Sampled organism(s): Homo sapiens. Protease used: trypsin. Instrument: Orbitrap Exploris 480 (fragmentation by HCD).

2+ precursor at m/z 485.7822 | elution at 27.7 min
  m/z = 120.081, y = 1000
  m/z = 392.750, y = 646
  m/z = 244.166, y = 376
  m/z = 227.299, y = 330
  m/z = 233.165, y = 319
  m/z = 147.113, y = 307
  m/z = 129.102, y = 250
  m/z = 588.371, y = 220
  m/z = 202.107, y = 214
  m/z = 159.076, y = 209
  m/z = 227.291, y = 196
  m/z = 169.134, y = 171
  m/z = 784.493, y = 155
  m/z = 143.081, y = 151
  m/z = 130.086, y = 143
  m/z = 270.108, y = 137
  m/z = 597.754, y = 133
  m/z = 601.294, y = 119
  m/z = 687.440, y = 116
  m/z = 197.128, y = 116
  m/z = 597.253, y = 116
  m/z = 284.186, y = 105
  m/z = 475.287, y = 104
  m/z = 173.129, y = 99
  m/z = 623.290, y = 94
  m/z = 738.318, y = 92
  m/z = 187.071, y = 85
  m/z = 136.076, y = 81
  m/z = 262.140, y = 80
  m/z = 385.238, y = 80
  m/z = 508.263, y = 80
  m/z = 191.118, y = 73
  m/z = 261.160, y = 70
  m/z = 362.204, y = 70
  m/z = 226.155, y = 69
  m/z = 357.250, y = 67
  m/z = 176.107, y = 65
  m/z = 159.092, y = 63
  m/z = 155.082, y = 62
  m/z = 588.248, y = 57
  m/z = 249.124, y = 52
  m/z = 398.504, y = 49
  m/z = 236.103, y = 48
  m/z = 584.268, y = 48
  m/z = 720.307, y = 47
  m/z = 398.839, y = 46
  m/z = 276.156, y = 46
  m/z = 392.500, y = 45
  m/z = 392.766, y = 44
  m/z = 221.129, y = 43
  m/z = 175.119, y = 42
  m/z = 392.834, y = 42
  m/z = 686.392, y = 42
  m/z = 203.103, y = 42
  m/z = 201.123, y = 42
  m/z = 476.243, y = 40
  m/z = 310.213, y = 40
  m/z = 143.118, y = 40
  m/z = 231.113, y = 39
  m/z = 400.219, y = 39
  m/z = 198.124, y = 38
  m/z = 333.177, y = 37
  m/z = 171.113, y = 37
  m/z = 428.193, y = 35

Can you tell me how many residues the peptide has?
It contains 9 residues.

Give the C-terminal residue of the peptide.
Lysine, written K.

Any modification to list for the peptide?
No, none to report.

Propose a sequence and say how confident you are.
{"DAPVLISQK": "99%"}

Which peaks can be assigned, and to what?
m/z 147.113: y1+
m/z 362.204: y3+
m/z 475.287: y4+
m/z 588.371: y5+
m/z 687.440: y6+
m/z 784.493: y7+
m/z 392.750: y7++
m/z 187.071: b2+
m/z 129.102: y1-H2O+
m/z 130.086: y1-NH3+
m/z 159.076: a2+
m/z 310.213: int PVL